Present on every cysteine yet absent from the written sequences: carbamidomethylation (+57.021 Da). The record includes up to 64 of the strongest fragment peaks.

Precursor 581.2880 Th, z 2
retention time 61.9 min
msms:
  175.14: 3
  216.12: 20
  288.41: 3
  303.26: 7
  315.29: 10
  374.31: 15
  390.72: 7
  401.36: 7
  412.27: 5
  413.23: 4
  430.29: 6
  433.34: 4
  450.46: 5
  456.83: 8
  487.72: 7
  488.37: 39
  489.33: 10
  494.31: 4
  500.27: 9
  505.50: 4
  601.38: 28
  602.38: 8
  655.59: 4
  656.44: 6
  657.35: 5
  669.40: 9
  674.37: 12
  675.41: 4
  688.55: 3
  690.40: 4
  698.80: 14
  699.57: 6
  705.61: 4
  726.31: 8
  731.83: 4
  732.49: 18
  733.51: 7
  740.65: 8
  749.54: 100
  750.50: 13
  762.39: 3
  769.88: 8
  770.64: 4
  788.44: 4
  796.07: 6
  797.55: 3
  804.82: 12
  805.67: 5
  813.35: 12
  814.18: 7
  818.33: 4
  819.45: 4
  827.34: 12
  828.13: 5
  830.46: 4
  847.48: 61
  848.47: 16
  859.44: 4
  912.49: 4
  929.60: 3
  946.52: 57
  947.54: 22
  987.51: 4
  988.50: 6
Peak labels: 175.14 y1 | 216.12 b2 | 303.26 y2 | 315.29 b3 | 374.31 y3 | 412.27 b4-H2O | 430.29 b4 | 488.37 y4 | 489.33 y4 M+1 | 601.38 y5 | 602.38 y5 M+1 | 656.44 b6-H2O | 674.37 b6 | 675.41 b6 M+1 | 732.49 y6 | 733.51 y6 M+1 | 788.44 b7 | 830.46 y7-NH3 | 847.48 y7 | 848.47 y7 M+1 | 859.44 b8 | 929.60 y8-NH3 | 946.52 y8 | 947.54 y8 M+1 | 987.51 b9
Top candidate: SQVDMLNAQR (0.99)
PTMs: none | Formula: C46H80N16O17S | Calculated monoisotopic mass: 1160.5608 Da | Precursor error: +0.6 ppm | Matched intensity: 52% | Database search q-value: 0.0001 | Protein match: FHA domain-containing protein (B9G79_15955, A0A1Z3NBW1) | Protein positions: 485-494 | Protein's organism: Bdellovibrio bacteriovorus | Neutral mass: 1160.561 Da | Residues whose order the peaks leave open: S1-Q2

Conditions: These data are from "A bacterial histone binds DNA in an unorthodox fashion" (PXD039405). Recorded for this sample: organism: Bdellovibrio bacteriovorus; material: cells; extract: sucrose gradient top fraction (soluble cytosolic proteins); method: LTQ Orbitrap Velos, CID, 120 min stepped gradient. Cleaved with trypsin. Fragmentation by CID. The fragment scans are low resolution (about ±0.5 m/z).